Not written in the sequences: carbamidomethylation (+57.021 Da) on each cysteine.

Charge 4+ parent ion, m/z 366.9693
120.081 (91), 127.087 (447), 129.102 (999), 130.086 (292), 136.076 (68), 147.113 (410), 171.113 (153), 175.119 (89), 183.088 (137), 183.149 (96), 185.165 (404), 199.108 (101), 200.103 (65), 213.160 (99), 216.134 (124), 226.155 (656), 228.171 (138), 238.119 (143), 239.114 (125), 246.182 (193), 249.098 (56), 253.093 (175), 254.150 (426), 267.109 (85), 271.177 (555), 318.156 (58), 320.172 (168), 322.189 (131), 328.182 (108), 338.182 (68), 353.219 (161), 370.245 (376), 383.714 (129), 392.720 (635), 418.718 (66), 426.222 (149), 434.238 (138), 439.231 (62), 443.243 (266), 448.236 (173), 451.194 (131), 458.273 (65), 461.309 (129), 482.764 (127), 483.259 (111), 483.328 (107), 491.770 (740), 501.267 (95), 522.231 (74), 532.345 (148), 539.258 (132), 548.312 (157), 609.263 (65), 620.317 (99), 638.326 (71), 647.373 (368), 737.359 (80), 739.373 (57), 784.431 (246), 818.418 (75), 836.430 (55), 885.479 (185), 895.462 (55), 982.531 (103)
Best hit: [Carbamyl]-VKVLPTHDASKVK
Assignment confidence: 99%
Theoretical neutral mass: 1463.8460 Da; Source protein: Filamin-A (FLNA, P21333); Order taken from the database: V1-K2, S10-K11
Fragment matches: b2-H2O^2 at 127.087, y1-H2O at 129.102, y1-NH3 at 130.086, y1 at 147.113, internal PT-CO at 171.113, internal VL-CO at 185.165, internal PT at 199.108, internal VL at 213.160, internal SK at 216.134, y2-H2O at 228.171, internal TH at 239.114, y2 at 246.182, internal HD at 253.093, b2-NH3 at 254.150, b2 at 271.177, y9^3 at 328.182, b3-NH3 at 353.219, b3 at 370.245, y7-H2O^2 at 383.714, y7^2 at 392.720, y8-H2O^2 at 434.238, y8^2 at 443.243, internal PTHD at 451.194, y4 at 461.309, y9-H2O^2 at 482.764, y9-NH3^2 at 483.259, b4 at 483.328, y9^2 at 491.770, internal PTHDA at 522.231, y5 at 532.345, y10^2 at 548.312, internal PTHDAS at 609.263, y6 at 647.373, y7 at 784.431, y8 at 885.479, y9 at 982.531

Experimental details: Source species: Homo sapiens. Digested with trypsin. Precursors were fragmented using HCD.